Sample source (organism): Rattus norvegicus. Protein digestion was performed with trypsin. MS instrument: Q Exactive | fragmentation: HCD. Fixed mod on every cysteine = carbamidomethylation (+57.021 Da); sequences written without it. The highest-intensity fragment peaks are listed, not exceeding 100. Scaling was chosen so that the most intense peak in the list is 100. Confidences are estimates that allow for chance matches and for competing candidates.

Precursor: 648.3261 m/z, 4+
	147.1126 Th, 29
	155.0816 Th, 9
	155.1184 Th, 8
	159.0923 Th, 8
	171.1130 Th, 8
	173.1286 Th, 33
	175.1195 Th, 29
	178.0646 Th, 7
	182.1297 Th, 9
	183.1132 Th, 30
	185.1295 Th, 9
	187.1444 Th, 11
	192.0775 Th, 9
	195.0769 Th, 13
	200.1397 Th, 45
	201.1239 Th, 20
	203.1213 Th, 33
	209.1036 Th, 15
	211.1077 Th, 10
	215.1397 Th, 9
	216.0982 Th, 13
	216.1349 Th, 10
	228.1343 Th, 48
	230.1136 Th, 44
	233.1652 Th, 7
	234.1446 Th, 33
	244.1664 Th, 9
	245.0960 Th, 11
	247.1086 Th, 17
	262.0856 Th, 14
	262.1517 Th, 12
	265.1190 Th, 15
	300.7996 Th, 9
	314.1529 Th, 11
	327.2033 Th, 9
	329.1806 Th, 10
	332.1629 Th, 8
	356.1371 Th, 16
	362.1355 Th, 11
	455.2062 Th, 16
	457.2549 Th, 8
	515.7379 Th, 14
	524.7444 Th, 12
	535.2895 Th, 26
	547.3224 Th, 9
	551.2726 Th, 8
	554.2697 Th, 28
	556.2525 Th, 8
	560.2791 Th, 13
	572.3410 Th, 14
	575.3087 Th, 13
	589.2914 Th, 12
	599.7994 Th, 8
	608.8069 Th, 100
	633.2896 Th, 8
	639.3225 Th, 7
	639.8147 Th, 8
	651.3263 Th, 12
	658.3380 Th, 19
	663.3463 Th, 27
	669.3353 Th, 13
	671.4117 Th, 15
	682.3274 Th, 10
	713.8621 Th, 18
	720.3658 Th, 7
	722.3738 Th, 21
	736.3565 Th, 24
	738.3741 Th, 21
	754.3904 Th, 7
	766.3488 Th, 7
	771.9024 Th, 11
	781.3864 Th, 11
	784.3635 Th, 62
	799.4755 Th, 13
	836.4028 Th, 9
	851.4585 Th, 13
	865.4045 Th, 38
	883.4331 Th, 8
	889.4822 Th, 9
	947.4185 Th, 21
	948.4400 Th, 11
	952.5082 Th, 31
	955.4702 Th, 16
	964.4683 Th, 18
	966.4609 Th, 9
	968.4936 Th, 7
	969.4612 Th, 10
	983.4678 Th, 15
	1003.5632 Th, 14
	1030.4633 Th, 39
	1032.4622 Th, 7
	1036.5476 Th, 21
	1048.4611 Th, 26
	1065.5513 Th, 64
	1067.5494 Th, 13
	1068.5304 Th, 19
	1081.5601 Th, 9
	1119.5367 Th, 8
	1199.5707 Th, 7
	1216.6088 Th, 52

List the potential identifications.
* AHM(+15.99)VTLDYTVQVPGAGRDGAPGFSK (high, 99%)

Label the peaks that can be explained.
{"147.1126": "y1", "155.0816": "int. PG", "173.1286": "int. VT-CO", "183.1132": "int. VT-H2O", "187.1444": "int. TL-CO", "200.1397": "int. VQ-CO", "201.1239": "int. VT", "209.1036": "b2", "211.1077": "y4-NH3(2+)", "215.1397": "int. TL", "216.1349": "y2-H2O", "228.1343": "int. VQ", "234.1446": "y2", "247.1086": "int. M(+15.99)V", "265.1190": "int. YT", "327.2033": "int. VQV", "329.1806": "int. TVQ", "356.1371": "b3", "455.2062": "b4", "515.7379": "b9-H2O(2+)", "524.7444": "b9(2+)", "535.2895": "y5", "551.2726": "y12-H2O(2+)", "554.2697": "int. PGAGRD", "556.2525": "b5", "560.2791": "y12(2+)", "589.2914": "y6-NH3", "599.7994": "y13-H2O(2+)", "608.8069": "y13(2+)", "651.3263": "b6-H2O", "658.3380": "y14(2+)", "663.3463": "y7", "669.3353": "b6", "713.8621": "y15-NH3(2+)", "720.3658": "b7-CH4SO", "722.3738": "y15(2+)", "736.3565": "b13(2+)", "766.3488": "b7-H2O", "771.9024": "y16(2+)", "784.3635": "b7", "883.4331": "b8-CH4SO", "947.4185": "b8", "955.4702": "b18-H2O(2+)", "964.4683": "b18(2+)", "1030.4633": "b9-H2O", "1048.4611": "b9", "1068.5304": "y21(2+)", "1119.5367": "y12", "1199.5707": "y13-NH3", "1216.6088": "y13"}

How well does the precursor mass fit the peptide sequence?
The calculated value is m/z 648.3234, and the resulting error is +4.1 ppm.

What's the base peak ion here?
What appears at m/z 608.8069 is y13(2+), namely the last 13 residues (PGAGRDGAPGFSK), charge 2+.

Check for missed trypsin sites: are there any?
The enzyme failed to cut after R17, giving a count of 1.

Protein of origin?
Glycine N-methyltransferase (Gnmt, P13255), residues 214 to 238.